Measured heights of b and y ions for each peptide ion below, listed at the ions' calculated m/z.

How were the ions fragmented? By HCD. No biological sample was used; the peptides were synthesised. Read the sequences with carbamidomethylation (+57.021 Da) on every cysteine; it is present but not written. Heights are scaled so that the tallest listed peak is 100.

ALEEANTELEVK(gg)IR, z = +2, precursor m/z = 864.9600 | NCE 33
175.119	23	y1
185.128	61	b2
288.203	19	y2
314.171	28	b3
443.214	24	b4
514.251	8	b5
530.341	43	y3
628.294	3	b6
629.409	46	y4
729.341	5	b7
758.452	61	y5
858.384	2	b8
871.536	84	y6
1000.579	80	y7
1101.626	78	y8
1215.669	100	y9
1286.706	72	y10
1415.749	32	y11
1544.792	16	y12

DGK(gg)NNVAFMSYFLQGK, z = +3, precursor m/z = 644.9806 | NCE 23
147.113	14	y1
204.134	14	y2
322.143	5	b5++
332.193	13	y3
371.678	23	b6++
378.208	8	y6++
407.196	19	b7++
415.194	6	b3
421.724	9	y7++
445.277	14	y4
480.730	22	b8++
487.244	19	y8++
546.251	13	b9++
560.778	22	y9++
589.767	7	b10++
592.345	43	y5
596.297	8	y10++
643.279	10	b5
645.831	6	y11++
742.348	24	b6
744.832	6	b12++
755.409	43	y6
813.385	46	b7
842.441	100	y7
960.453	44	b8
973.481	45	y8
1091.494	8	b9
1120.550	44	y9
1178.526	5	b10
1191.587	22	y10

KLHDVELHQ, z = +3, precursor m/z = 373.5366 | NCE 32
147.076	70	y1
190.126	6	b3++
247.640	10	b4++
284.135	100	y2
297.174	3	b5++
379.245	9	b3
397.219	24	y3
439.212	22	y7++
494.272	22	b4
495.754	5	y8++
526.262	28	y4
625.330	11	y5
722.383	8	b6
740.357	17	y6
835.467	4	b7

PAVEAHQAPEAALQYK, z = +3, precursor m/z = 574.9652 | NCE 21
169.097	19	b2
268.166	6	b3
303.156	4	b6++
310.176	4	y2
367.185	46	b7++
397.208	6	b4
402.704	100	b8++
438.235	3	y3
451.230	3	b9++
460.248	59	y8++
468.245	1	b5
495.766	4	y9++
515.751	10	b10++
551.270	10	b11++
559.796	6	y10++
586.788	8	b12++
605.304	12	b6
622.356	7	y5
628.325	2	y11++
643.330	2	b13++
663.844	10	y12++
693.393	9	y6
707.360	4	b14++
728.365	12	y13++
733.363	5	b7
777.899	54	y14++
804.400	28	b8
813.418	30	y15++
822.436	4	y7
919.488	67	y8
990.525	17	y9
1118.584	3	y10

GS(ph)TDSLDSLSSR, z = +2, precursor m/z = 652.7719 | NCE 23
175.119	9	y1
262.151	8	y2
349.183	34	y3
462.267	11	y4
540.762	6	y10++
549.299	36	y5
664.326	100	y6
777.410	32	y7
864.442	45	y8
979.469	27	y9
1080.517	8	y10

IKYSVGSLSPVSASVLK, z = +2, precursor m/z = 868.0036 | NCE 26
147.113	8	y1
242.186	43	b2
260.197	17	y2
359.265	4	y3
405.250	25	b3
446.297	8	y4
492.282	9	b4
517.334	2	y5
591.350	35	b5
604.366	12	y6
648.372	10	b6
735.404	10	b7
738.409	2	b15++
747.414	12	y15++
800.488	38	y8
811.462	27	y16++
848.488	29	b8
887.520	57	y9
935.520	19	b9
1000.604	20	y10
1087.636	19	y11
1131.641	5	b11
1144.657	100	y12
1243.726	19	y13
1289.710	2	b13
1330.758	29	y14
1475.810	6	b15
1493.821	31	y15
1588.895	2	b16

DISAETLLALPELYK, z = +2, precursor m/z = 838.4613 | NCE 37
147.113	8	y1
229.118	24	b2
310.176	20	y2
316.150	10	b3
387.187	4	b4
423.260	22	y3
516.230	4	b5
552.303	5	y4
617.278	6	b6
649.356	100	y5
730.362	3	b7
762.440	26	y6
833.477	27	y7
843.446	2	b8
946.561	23	y8
1059.645	7	y9
1160.693	7	y10
1289.735	3	y11

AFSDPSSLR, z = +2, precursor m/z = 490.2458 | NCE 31
175.119	5	y1
219.113	21	b2
280.164	14	y5++
306.145	3	b3
375.235	2	y3
421.172	2	b4
454.727	1	y8++
462.267	5	y4
559.320	100	y5
674.347	12	y6
761.379	55	y7
908.447	1	y8

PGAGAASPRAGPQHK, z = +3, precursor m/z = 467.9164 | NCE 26
147.113	5	y1
155.081	15	b2
226.119	8	b3
283.140	3	b4
284.172	7	y2
354.177	3	b5
425.214	8	b6
524.786	8	y10++
559.789	12	b13++
560.305	12	y11++
588.815	29	y12++
624.334	36	y13++
628.318	8	b14++
652.845	100	y14++

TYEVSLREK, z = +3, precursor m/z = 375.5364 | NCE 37
147.113	21	y1
265.118	30	b2
276.155	3	y2
316.690	10	y5++
366.224	2	y6++
432.257	14	y3
545.341	14	y4
632.373	100	y5
731.441	35	y6
860.484	14	y7

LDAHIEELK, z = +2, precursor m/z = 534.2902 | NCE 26
147.113	31	y1
229.118	32	b2
260.197	62	y2
300.155	10	b3
384.716	22	y6++
420.235	100	y7++
477.748	43	y8++
518.282	16	y4
550.298	14	b5
631.366	31	y5
768.425	27	y6
808.384	54	b7
839.462	22	y7
921.468	28	b8